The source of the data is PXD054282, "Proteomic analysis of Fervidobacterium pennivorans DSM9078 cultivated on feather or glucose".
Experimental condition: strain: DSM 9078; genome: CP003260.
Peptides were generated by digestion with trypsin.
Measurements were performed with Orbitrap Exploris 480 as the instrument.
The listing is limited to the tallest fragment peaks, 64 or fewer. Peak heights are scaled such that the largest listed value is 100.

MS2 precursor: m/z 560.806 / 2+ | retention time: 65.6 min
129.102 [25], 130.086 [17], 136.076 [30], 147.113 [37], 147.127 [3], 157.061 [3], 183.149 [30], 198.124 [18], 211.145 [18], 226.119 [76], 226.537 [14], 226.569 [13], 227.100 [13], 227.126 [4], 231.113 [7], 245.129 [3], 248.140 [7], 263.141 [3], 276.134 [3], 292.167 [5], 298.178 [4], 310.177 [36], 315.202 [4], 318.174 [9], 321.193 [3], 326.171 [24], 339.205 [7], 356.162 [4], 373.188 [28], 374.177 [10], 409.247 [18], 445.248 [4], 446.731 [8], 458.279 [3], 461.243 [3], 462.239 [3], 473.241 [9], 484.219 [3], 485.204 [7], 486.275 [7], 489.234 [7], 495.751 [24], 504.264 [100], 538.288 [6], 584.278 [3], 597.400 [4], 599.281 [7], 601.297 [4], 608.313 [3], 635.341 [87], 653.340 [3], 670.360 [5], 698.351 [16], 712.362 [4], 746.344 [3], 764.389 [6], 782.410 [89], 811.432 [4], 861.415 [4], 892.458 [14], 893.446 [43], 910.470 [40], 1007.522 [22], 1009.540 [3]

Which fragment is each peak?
[(147.11, "y1"), (310.18, "y2"), (409.25, "y3"), (538.29, "y4"), (635.34, "y5"), (318.17, "y5²⁺"), (782.41, "y6"), (910.47, "y7"), (1007.52, "y8"), (504.26, "y8²⁺"), (211.15, "b2"), (339.21, "b3"), (486.28, "b4"), (712.36, "b6"), (811.43, "b7"), (129.10, "y1-H2O"), (130.09, "y1-NH3"), (292.17, "y2-H2O"), (892.46, "y7-H2O"), (893.45, "y7-NH3"), (446.73, "y7-H2O²⁺"), (495.75, "y8-NH3²⁺"), (321.19, "b3-H2O"), (183.15, "a2"), (458.28, "a4"), (198.12, "int PQ-CO"), (226.12, "int PQ"), (245.13, "int FP"), (248.14, "int QF-CO"), (263.14, "int VY"), (276.13, "int QF"), (326.17, "int PEV"), (373.19, "int PQF"), (473.24, "int FPEV"), (489.23, "int PEVY"), (599.28, "int PQFPE"), (698.35, "int PQFPEV"), (136.08, "Y immonium")]

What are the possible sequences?
LPQFPEVYK 99%